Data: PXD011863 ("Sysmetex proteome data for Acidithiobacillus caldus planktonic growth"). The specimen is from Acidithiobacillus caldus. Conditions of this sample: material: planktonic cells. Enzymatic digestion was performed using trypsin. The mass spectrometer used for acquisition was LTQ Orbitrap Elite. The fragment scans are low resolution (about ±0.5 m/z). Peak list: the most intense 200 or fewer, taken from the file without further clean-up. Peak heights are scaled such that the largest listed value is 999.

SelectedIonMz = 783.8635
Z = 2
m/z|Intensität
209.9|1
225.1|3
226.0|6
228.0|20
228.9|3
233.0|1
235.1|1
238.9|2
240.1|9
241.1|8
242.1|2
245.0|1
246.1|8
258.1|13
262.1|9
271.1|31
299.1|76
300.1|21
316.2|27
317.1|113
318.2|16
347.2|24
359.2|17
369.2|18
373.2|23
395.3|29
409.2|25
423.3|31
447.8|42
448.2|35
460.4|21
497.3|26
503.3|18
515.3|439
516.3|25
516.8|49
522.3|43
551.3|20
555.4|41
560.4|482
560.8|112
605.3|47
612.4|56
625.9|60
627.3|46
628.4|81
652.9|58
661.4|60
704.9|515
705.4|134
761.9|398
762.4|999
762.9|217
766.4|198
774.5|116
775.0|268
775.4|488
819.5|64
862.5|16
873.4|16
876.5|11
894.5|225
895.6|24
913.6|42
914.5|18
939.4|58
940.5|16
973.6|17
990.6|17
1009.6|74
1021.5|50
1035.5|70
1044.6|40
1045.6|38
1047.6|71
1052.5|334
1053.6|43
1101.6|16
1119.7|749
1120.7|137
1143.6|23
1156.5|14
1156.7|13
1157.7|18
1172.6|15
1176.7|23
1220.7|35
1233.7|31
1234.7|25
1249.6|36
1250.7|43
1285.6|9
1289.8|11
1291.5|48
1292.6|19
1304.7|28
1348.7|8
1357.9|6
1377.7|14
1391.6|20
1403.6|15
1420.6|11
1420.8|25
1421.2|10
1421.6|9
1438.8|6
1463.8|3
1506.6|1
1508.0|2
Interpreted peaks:
| m/z | ion |
|---|---|
| 347.2 | y3 |
| 515.3 | y5 |
| 628.4 | y6 |
| 894.5 | y8 |
| 447.8 | y8++ |
| 1119.7 | y10 |
| 560.4 | y10++ |
| 1250.7 | y11 |
| 625.9 | y11++ |
| 661.4 | y12++ |
| 704.9 | y13++ |
| 317.1 | b3 |
| 448.2 | b4 |
| 939.4 | b8 |
| 1052.5 | b9 |
| 1220.7 | b11 |
| 1291.5 | b12 |
| 1420.8 | b13 |
| 497.3 | y5-H2O |
| 1233.7 | y11-NH3 |
| 1304.7 | y12-NH3 |
| 299.1 | b3-H2O |
| 1035.5 | b9-NH3 |
| 775.0 | precursor-H2O++ |
| 516.3 | y5 M+1 |
| 895.6 | y8 M+1 |
| 940.5 | b8 M+1 |
| 1053.6 | b9 M+1 |
| 1120.7 | y10 M+1 |
| 1234.7 | y11-NH3 M+1 |
| 1292.6 | b12 M+1 |
Top hit: (+43.01)-DSAMPQHEIPAAEK 0.80